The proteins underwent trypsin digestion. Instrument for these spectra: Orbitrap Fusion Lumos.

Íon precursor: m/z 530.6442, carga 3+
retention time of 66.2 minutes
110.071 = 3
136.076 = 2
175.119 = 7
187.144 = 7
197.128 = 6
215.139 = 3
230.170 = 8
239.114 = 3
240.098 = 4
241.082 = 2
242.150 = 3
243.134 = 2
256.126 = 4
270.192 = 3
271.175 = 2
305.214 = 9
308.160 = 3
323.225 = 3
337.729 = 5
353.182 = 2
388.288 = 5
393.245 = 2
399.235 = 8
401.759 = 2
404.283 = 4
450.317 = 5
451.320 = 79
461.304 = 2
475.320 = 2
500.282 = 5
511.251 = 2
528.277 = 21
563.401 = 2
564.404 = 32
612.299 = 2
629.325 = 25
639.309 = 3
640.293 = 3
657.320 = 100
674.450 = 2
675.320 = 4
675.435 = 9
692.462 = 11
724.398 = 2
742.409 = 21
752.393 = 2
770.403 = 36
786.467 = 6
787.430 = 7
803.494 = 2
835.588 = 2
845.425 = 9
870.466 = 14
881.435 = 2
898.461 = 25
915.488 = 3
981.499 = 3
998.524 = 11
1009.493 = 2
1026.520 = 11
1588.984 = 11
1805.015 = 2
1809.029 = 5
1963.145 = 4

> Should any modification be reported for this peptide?
Affirmative: a TMTpro tag on K10.

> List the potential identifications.
RLEEELQQLK(tmtpro)
Probability correct: 99%

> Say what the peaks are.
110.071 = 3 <unknown>
136.076 = 2 <unknown>
175.119 = 7 <unknown>
187.144 = 7 <unknown>
197.128 = 6 <unknown>
215.139 = 3 <internal LE-CO>
230.170 = 8 <unknown>
239.114 = 3 <unknown>
240.098 = 4 <unknown>
241.082 = 2 <unknown>
242.150 = 3 <internal LQ>
243.134 = 2 <internal LE>
256.126 = 4 <b4-NH3 2+>
270.192 = 3 <b2>
271.175 = 2 <unknown>
305.214 = 9 <intact tag>
308.160 = 3 <unknown>
323.225 = 3 <unknown>
337.729 = 5 <unknown>
353.182 = 2 <unknown>
388.288 = 5 <unknown>
393.245 = 2 <unknown>
399.235 = 8 <b3>
401.759 = 2 <unknown>
404.283 = 4 <unknown>
450.317 = 5 <unknown>
451.320 = 79 <y1>
461.304 = 2 <unknown>
475.320 = 2 <unknown>
500.282 = 5 <a4>
511.251 = 2 <b4-NH3>
528.277 = 21 <b4>
563.401 = 2 <unknown>
564.404 = 32 <y2>
612.299 = 2 <unknown>
629.325 = 25 <a5>
639.309 = 3 <b5-H2O>
640.293 = 3 <b5-NH3>
657.320 = 100 <b5>
674.450 = 2 <y3-H2O>
675.320 = 4 <unknown>
675.435 = 9 <y3-NH3>
692.462 = 11 <y3>
724.398 = 2 <unknown>
742.409 = 21 <a6>
752.393 = 2 <b6-H2O>
770.403 = 36 <b6>
786.467 = 6 <unknown>
787.430 = 7 <unknown>
803.494 = 2 <y4-NH3>
835.588 = 2 <unknown>
845.425 = 9 <unknown>
870.466 = 14 <a7>
881.435 = 2 <b7-NH3>
898.461 = 25 <b7>
915.488 = 3 <unknown>
981.499 = 3 <unknown>
998.524 = 11 <a8>
1009.493 = 2 <b8-NH3>
1026.520 = 11 <b8>
1588.984 = 11 <unknown>
1805.015 = 2 <unknown>
1809.029 = 5 <unknown>
1963.145 = 4 <unknown>

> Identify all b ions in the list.
b2, b3, b4, b5, b6, b7 and b8.

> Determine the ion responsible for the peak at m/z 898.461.
The signal at m/z 898.461 is annotated b7: the first 7 residues (RLEEELQ), charge 1+.